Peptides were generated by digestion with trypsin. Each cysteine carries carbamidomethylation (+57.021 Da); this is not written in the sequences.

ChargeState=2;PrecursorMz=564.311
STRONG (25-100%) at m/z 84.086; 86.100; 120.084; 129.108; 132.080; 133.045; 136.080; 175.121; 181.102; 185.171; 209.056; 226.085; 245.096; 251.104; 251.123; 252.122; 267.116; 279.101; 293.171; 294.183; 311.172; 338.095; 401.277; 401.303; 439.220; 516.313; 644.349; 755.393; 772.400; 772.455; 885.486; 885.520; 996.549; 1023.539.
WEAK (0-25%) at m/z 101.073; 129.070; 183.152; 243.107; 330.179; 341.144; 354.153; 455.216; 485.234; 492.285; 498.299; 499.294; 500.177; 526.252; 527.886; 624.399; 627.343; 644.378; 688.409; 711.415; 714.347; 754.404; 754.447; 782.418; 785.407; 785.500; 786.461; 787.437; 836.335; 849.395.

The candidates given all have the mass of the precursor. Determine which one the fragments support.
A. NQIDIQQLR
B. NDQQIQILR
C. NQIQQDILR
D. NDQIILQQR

Best fit: C
Count of matched b and y ions: 3 for A, 1 for B, 5 for C and 1 for D.

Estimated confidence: 0.95
Fragment matches:
- imm(Q), 101.073
- y(1), 175.121
- b(2)-NH3, 226.085
- b(2), 243.107
- y(4)-H2O, 498.299
- y(4)-NH3, 499.294
- y(4), 516.313
- y(5)-NH3, 627.343
- y(5), 644.378
- y(6)-NH3, 755.393
- y(7), 885.520
- y(8)-NH3, 996.549